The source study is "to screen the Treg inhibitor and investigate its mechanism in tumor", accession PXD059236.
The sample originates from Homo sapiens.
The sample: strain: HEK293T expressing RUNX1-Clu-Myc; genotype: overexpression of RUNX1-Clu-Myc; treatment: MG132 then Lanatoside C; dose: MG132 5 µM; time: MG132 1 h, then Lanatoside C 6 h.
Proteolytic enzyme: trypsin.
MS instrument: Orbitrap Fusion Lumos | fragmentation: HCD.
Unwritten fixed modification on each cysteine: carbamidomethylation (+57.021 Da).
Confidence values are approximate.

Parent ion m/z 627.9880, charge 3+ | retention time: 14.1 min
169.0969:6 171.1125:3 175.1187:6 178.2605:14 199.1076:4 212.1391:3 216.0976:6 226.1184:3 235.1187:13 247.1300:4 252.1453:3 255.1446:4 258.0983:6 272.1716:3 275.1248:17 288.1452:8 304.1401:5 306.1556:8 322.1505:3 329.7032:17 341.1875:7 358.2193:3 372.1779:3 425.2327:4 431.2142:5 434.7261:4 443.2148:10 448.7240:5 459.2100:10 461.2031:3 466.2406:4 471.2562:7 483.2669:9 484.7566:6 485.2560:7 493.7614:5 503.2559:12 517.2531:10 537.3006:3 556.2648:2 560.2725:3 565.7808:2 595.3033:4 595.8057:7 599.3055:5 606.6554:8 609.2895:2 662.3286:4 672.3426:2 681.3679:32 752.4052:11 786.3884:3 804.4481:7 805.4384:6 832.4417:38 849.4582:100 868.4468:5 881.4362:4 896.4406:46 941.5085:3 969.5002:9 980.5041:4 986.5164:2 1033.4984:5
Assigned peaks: PA internal = 169.0969 | PT-CO internal = 171.1125 | y1 = 175.1187 | PT internal = 199.1076 | PH internal = 235.1187 | HH-CO internal = 247.1300 | y2-NH3 = 255.1446 | y2 = 272.1716 | HH internal = 275.1248 | SPH-H2O internal = 304.1401 | HPA internal = 306.1556 | SPH internal = 322.1505 | y6^2+ = 341.1875 | PHH internal = 372.1779 | y8^2+ = 425.2327 | HHPA internal = 443.2148 | b8^2+ = 448.7240 | SPHH internal = 459.2100 | y4-NH3 = 466.2406 | y4 = 483.2669 | y9-H2O^2+ = 484.7566 | y9^2+ = 493.7614 | b9^2+ = 517.2531 | b10^2+ = 565.7808 | parent-CH4SO^3+ = 606.6554 | b6 = 662.3286 | y6 = 681.3679 | y7 = 752.4052 | b8-CH4SO = 832.4417 | y8 = 849.4582 | a8 = 868.4468 | b8 = 896.4406 | b9-CH4SO = 969.5002 | y9 = 986.5164 | b9 = 1033.4984
Best match: TAM(+15.99)RVSPHHPAPTPNPR - 99%
Modifications: oxidation on M3 | Theoretical neutral mass: 1880.9428 Da | Precursor error: -0.3 ppm | Matched intensity: 72% | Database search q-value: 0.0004 | Protein match: Runt-related transcription factor 1 (RUNX1, Q01196) | Location: 207-223 | Precursor neutral mass: 1880.942 Da | Order taken from the database: T1-S6, P7-H8, P12-T13, P14-N15